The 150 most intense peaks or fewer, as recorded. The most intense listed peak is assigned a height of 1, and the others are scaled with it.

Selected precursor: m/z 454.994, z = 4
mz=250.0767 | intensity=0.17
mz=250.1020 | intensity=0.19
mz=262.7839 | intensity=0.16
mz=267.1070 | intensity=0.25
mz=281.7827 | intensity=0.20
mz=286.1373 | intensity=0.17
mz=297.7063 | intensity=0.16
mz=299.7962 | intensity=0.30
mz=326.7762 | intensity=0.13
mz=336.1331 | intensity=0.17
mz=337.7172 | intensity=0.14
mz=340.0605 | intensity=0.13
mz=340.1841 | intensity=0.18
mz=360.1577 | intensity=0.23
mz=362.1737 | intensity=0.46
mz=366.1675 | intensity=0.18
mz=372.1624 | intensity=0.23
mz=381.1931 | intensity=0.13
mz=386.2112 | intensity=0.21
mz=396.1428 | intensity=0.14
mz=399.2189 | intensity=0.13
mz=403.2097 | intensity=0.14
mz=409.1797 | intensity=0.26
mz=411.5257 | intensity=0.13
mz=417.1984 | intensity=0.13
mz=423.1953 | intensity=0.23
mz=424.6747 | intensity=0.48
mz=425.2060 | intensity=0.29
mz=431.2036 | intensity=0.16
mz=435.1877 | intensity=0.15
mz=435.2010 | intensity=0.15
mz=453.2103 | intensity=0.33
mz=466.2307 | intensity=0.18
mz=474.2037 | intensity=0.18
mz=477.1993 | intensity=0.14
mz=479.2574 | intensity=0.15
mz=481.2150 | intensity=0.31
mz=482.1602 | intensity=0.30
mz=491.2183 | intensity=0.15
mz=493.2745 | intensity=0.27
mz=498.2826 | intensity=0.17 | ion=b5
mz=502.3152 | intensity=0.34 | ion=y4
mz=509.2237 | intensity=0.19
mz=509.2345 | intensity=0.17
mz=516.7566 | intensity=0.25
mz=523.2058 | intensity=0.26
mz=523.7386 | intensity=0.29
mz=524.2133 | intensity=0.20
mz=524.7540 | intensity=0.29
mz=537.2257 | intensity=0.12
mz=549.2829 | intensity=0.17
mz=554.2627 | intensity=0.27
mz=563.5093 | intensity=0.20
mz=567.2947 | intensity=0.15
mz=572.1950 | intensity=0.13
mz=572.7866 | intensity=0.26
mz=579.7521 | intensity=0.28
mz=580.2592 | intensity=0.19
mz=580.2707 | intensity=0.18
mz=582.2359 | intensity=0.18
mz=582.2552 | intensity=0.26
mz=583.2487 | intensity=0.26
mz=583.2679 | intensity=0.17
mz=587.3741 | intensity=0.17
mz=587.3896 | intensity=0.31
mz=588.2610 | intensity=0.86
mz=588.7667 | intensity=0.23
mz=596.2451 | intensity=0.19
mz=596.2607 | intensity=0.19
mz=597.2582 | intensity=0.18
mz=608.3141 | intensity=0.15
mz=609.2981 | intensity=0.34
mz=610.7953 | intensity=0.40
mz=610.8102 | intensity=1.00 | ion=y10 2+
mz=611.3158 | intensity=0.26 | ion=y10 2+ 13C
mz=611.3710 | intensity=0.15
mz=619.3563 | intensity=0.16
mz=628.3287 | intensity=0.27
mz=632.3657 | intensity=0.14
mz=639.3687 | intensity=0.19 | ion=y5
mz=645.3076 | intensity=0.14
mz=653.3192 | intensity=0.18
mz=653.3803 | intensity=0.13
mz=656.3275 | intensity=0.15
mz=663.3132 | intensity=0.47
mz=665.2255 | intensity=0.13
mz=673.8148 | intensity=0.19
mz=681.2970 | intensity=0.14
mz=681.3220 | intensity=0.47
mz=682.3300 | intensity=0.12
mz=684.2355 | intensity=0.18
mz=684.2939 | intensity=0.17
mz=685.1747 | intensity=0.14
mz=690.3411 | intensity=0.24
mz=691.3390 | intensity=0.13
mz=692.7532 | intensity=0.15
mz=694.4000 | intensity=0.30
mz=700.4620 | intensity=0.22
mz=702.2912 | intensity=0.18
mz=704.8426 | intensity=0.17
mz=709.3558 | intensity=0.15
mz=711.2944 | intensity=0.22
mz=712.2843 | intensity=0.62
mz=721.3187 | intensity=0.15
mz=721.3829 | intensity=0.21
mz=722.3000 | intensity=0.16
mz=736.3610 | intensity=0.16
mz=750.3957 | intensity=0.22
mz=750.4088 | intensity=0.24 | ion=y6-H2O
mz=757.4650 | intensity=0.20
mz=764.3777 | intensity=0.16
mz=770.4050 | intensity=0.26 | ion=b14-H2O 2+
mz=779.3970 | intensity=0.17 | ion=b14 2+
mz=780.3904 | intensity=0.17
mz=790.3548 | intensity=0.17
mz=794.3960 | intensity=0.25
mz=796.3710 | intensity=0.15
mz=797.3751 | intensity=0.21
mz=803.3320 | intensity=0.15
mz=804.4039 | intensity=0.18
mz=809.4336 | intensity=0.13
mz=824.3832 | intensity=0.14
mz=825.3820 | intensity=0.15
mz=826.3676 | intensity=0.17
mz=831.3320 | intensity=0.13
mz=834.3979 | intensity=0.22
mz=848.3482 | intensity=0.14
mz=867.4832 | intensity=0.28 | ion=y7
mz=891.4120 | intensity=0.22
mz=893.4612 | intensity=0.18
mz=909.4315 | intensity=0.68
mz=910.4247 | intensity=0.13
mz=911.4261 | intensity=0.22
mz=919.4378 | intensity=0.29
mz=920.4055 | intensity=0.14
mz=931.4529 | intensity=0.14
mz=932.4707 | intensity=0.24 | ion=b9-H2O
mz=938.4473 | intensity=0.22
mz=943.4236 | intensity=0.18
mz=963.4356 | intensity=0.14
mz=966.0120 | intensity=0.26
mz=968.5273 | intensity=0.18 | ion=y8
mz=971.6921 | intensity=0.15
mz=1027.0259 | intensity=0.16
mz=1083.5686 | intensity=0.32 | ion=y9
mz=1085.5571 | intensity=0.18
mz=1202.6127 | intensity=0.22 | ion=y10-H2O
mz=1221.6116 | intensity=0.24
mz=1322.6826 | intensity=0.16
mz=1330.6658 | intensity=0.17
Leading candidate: VGIDLVHDTVEHELIK (very likely, 90%)
Mods: none
Matched intensity: 12%
Bond coverage: 8 of 15
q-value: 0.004
Measured neutral mass: 1815.947 Da
Residues the ladder does not order: V1-L5, V10-E11, E13-L14, I15-K16

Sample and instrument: The protein sample was treated with trypsin for digestion. Instrument | timsTOF Pro.